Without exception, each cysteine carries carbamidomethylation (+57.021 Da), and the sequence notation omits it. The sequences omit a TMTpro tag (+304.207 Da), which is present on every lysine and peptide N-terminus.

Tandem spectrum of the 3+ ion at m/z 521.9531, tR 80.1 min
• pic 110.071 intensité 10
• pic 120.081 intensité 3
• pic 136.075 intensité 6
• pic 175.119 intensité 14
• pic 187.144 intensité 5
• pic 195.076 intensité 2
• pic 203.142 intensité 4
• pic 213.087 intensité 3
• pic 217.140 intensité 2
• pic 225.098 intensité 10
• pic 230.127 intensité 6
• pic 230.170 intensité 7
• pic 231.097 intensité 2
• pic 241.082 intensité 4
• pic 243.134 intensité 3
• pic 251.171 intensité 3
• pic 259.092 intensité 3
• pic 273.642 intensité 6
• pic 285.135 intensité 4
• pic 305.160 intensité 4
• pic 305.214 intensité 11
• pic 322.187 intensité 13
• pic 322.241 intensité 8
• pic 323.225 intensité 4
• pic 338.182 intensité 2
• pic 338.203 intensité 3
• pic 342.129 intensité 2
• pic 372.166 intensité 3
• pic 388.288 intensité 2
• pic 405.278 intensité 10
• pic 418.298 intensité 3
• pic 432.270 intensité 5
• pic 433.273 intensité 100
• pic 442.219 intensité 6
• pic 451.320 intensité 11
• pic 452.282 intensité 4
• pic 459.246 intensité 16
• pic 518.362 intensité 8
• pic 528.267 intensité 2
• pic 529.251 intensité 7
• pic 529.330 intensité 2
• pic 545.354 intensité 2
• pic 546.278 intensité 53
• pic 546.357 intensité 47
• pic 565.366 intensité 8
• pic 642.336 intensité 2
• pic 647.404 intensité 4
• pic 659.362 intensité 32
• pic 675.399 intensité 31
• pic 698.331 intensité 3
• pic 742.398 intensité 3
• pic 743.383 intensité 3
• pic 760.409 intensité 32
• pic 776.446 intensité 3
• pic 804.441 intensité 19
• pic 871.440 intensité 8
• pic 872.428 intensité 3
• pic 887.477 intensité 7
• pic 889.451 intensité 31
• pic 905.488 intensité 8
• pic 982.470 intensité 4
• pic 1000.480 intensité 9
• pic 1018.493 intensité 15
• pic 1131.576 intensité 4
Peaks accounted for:
m/z 175.119: y_1 +R
m/z 322.187: y_2 +F
m/z 459.246: y_3 +H
m/z 230.127: y_3^2
m/z 546.278: y_4 +S
m/z 273.642: y_4^2
m/z 659.362: y_5 +L
m/z 760.409: y_6 +T
m/z 889.451: y_7 +E
m/z 1018.493: y_8 +E
m/z 1131.576: y_9 +I
m/z 433.273: b_1 +Q
m/z 546.357: b_2 +I
m/z 675.399: b_3 +E
m/z 804.441: b_4 +E
m/z 905.488: b_5 +T
m/z 305.160: y_2-NH3
m/z 442.219: y_3-NH3
m/z 528.267: y_4-H2O
m/z 529.251: y_4-NH3
m/z 642.336: y_5-NH3
m/z 742.398: y_6-H2O
m/z 743.383: y_6-NH3
m/z 871.440: y_7-H2O
m/z 872.428: y_7-NH3
m/z 1000.480: y_8-H2O
m/z 529.330: b_2-NH3
m/z 887.477: b_5-H2O
m/z 405.278: a_1
m/z 518.362: a_2
m/z 647.404: a_3
m/z 776.446: a_4
m/z 213.087: internal ET-H2O
m/z 225.098: internal SH
m/z 231.097: internal ET
m/z 241.082: internal EE-H2O
m/z 243.134: internal IE
m/z 259.092: internal EE
m/z 285.135: internal HF
m/z 338.182: internal LSH
m/z 372.166: internal SHF
m/z 110.071: imm H
m/z 120.081: imm F
m/z 305.214: cleaved tag
Possible sequences:
  QIEETLSHFR, confident, 99%
Mass error: -0.2 ppm
Backbone bonds with an ion: 9 of 9
Neutral mass: 1562.837 Da

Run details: Taxonomy: Mus musculus. The protease here was trypsin. The data come from Orbitrap Fusion Lumos.